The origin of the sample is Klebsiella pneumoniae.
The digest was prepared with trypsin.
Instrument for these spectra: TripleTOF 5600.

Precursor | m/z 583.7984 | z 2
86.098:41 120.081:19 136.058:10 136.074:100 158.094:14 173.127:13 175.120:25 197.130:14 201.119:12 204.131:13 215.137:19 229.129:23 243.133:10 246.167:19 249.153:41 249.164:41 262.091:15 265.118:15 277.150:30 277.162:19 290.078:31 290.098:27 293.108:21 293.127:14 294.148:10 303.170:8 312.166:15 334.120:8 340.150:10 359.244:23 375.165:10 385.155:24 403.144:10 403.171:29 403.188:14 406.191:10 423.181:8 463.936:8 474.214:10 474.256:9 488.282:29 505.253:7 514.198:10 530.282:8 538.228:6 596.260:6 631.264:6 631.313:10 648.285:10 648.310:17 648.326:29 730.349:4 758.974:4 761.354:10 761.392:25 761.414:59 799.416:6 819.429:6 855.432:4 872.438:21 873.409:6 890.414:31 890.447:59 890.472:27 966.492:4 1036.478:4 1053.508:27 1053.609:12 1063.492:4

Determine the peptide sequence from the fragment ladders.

A precursor at m/z 583.7984 with charge 2+ means a neutral mass of 1165.582 Da.

y ions, from the C-terminus, starting at water plus a proton (19.018):
y1 175.120: +156.102 = R
y3 359.244: +184.124 = a gap that fits A + L/I (order open)
y4 488.282: +129.038 = E
y5 648.310: +160.028 = C(+57.02)
y6 761.392: +113.082 = L/I
y7 890.447: +129.055 = E
y8 1053.508: +163.061 = Y
MH+ minus the last y ion: 113.08 = L/I

Beginning at a proton (1.007), read the b ions from the N-terminus:
b2 277.150: +276.143 = a gap that fits L/I + Y (order open)
b3 406.191: +129.041 = E

So far the sequence reads LYELC[+57.0215]E[gap 184.124]R, with masses in place of the unread parts. I and L are not distinguished.

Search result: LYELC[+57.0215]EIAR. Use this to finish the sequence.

The gap of 184.124 is IA, calculated 184.121.
Whole peptide: calculated 1165.580 Da, measured 1165.582.

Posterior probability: 0.99
Peak assignments:
ion	m/z
imm L/I	86.098
imm Y	136.074
y1-NH3	158.094
y1	175.120
y2-NH3	229.129
a2	249.164
b2	277.150
y3	359.244
b3	406.191
y4	488.282
y5	648.310
y6	761.392
y7-H2O	872.438
y7-NH3	873.409
y7	890.447
y8-NH3	1036.478
y8	1053.508